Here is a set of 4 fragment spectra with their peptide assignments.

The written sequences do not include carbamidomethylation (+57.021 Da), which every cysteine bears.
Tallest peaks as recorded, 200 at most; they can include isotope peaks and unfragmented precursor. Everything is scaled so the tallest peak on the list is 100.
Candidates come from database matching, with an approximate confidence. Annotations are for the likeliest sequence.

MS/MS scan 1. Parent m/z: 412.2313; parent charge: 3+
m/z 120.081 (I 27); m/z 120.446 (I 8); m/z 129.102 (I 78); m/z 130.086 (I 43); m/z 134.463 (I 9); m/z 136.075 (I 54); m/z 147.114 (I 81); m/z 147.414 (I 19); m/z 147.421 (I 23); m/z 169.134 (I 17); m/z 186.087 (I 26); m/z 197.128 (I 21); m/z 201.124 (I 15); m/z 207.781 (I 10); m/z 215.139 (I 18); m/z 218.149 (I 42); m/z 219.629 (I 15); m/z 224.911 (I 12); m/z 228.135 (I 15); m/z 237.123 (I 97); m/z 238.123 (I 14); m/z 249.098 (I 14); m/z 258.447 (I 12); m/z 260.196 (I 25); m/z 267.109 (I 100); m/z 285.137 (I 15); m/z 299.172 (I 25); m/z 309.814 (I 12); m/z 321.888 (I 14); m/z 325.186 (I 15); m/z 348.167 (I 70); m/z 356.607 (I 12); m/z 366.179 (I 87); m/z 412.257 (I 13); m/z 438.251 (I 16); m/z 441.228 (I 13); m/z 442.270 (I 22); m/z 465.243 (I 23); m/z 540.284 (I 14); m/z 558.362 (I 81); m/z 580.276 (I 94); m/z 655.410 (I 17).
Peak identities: 147.114 is y1 +K | 218.149 is y2 +A | 558.362 is y5 +VQL | 655.410 is y6 +P | 267.109 is b2 +HE | 366.179 is b3 +V | 465.243 is b4 +V | 580.276 is b5 +D | 129.102 is y1-H2O | 130.086 is y1-NH3 | 201.124 is y2-NH3 | 442.270 is y4-NH3 | 249.098 is b2-H2O | 348.167 is b3-H2O | 169.134 is int PV-CO | 197.128 is int PV | 228.135 is int VQ | 325.186 is int PVQ | 412.257 is int VQLA
Top hit: HEVVDPVQLAK [almost certain]
Monoisotopic mass: 1233.6717 Da; Precursor error: +0.3 ppm; Backbone bonds with an ion: 7 of 10

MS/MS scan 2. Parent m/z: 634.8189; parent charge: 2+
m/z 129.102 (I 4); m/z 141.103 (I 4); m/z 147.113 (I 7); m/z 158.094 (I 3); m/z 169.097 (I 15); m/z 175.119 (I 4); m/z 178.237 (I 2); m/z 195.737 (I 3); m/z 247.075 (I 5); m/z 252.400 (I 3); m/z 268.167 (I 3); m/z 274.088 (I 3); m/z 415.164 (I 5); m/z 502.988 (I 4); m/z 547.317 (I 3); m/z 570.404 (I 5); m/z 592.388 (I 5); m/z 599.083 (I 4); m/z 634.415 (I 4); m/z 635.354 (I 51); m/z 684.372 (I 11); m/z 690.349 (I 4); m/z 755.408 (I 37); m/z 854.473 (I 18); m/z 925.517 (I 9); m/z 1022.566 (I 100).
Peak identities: 147.113 is y1 +K | 547.317 is y5 | 684.372 is y6 +H | 755.408 is y7 +A | 854.473 is y8 +V | 925.517 is y9 +A | 1022.566 is y10 +P | 247.075 is b2 +MD | 415.164 is b4 +PA | 129.102 is y1-H2O | 141.103 is int PA-CO | 169.097 is int PA | 268.167 is int PAV
Top hit: MDPAVAHVDSVK [almost certain]
Monoisotopic mass: 1267.6231 Da; Precursor error: +0.1 ppm; Backbone bonds with an ion: 7 of 11

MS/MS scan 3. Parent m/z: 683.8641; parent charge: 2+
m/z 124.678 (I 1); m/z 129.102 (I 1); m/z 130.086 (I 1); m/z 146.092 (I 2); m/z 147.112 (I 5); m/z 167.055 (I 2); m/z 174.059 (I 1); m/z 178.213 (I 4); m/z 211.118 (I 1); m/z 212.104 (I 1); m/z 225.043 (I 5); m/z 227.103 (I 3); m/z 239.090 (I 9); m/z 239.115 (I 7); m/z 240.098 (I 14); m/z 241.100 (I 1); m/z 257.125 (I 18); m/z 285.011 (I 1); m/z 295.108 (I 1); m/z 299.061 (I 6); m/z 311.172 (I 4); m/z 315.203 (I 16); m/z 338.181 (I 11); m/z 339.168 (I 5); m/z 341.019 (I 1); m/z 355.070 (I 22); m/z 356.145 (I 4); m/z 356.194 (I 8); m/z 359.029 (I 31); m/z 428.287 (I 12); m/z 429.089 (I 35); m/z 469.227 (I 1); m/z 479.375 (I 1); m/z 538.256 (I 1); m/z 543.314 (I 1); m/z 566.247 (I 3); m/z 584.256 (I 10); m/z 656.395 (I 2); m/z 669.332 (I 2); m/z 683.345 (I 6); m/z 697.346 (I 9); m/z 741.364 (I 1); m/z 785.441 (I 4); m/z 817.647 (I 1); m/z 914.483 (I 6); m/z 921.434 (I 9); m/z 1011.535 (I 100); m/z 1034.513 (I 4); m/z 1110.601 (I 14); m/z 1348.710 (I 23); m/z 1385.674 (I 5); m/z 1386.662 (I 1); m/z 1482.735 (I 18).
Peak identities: 147.112 is y1 +K | 315.203 is y3 +PA | 428.287 is y4 +L | 543.314 is y5 +D | 656.395 is y6 +I | 785.441 is y7 +E | 914.483 is y8 +E | 1011.535 is y9 +P | 1110.601 is y10 +V | 257.125 is b2 +QQ | 356.194 is b3 +V | 129.102 is y1-H2O | 130.086 is y1-NH3 | 239.115 is b2-H2O | 240.098 is b2-NH3 | 338.181 is b3-H2O | 339.168 is b3-NH3 | 921.434 is b8-H2O | 1034.513 is b9-H2O | 227.103 is int PE | 356.145 is int PEE | 469.227 is int PEEI | 584.256 is int PEEID | 241.100 is b2-NH3 13C
Top hit: QQVPEEIDLPAK [almost certain]
Monoisotopic mass: 1365.7140 Da; Precursor error: -0.3 ppm; Backbone bonds with an ion: 9 of 11

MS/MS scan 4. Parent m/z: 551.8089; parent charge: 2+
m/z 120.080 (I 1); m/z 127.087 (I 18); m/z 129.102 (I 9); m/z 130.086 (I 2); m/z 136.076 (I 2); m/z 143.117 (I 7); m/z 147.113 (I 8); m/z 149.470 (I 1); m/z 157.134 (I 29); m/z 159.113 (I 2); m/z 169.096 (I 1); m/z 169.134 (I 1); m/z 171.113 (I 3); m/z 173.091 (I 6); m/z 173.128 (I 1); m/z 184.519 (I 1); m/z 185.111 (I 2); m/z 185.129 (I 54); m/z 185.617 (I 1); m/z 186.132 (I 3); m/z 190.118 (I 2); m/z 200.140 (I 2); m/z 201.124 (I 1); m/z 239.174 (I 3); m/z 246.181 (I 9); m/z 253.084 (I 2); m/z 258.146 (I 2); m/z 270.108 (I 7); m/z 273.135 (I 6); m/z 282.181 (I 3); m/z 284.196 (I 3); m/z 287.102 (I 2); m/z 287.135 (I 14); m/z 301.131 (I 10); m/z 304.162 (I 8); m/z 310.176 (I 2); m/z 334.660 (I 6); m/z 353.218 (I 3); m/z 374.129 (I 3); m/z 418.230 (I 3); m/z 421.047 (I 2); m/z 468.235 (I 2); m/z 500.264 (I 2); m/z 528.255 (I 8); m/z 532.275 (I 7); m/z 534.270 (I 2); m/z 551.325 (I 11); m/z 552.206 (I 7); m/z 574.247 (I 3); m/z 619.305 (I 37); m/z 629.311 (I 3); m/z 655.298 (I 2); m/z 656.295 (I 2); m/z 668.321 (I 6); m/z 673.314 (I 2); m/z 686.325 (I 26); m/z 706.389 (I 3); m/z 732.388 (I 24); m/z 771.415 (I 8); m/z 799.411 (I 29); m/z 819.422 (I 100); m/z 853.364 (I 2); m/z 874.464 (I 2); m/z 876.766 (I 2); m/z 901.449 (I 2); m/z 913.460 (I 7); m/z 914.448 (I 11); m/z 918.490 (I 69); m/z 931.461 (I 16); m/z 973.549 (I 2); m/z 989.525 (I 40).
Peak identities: 147.113 is y1 +K | 246.181 is y2 +V | 418.230 is y4 +GD | 532.275 is y5 +N | 619.305 is y6 +S | 732.388 is y7 +L | 819.422 is y8 +S | 918.490 is y9 +V | 989.525 is y10 +A | 185.129 is b2 +IA | 284.196 is b3 +V | 129.102 is y1-H2O | 130.086 is y1-NH3 | 353.218 is b4-H2O | 157.134 is a2 | 143.117 is int AV-CO | 171.113 is int AV | 173.128 is int SL-CO | 201.124 is int SL | 258.146 is int AVS | 374.129 is int SNGD | 186.132 is b2 13C
Top hit: IAVSLSNGDVK [almost certain]
Monoisotopic mass: 1101.6030 Da; Precursor error: +0.2 ppm; Backbone bonds with an ion: 9 of 10

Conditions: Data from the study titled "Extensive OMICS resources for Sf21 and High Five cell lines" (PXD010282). Species in the dataset: Spodoptera frugiperda and Trichoplusia ni. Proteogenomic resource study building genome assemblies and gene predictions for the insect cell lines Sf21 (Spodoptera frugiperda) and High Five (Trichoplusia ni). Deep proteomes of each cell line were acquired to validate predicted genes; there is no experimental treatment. The peptides come from proteins digested with trypsin. Where isotope peaks gave a fragment's charge, it was converted to its singly charged m/z.